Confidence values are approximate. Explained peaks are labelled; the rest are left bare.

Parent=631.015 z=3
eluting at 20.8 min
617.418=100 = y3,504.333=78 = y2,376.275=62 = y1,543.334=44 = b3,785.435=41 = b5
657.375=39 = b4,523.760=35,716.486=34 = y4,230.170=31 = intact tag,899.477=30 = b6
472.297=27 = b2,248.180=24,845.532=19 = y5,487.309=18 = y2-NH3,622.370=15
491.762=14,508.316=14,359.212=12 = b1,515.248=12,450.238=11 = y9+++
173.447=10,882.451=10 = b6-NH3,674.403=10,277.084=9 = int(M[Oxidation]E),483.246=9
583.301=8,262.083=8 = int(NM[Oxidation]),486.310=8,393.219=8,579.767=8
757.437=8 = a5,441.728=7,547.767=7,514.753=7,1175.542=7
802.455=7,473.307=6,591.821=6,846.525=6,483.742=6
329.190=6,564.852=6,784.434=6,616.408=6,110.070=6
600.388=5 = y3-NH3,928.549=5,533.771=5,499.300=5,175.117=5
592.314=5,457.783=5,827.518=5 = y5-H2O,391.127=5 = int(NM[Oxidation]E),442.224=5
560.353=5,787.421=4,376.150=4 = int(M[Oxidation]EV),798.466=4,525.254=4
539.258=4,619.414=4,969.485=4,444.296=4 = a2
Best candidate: [TMT6plex]-ELANQNM[Oxidation]EVLQK[TMT6plex] 99%
Calculated mass: 1890.0286 Da
Matched intensity: 65%
Backbone bonds with an ion: 11 of 11
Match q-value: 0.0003

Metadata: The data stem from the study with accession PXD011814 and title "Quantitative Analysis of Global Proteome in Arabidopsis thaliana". The specimen is from Arabidopsis thaliana. Liquid nitrogen grinding, urea lysis, TCA precipitation, trypsin digestion, TMT 6-plex labelling, high pH RP-HPLC into 18 fractions, nanoLC-MS/MS on Q Exactive with EASY-nLC 1000. The sample: material: seedling. Enzymatic digestion was performed using trypsin. Setup: Q Exactive, HCD.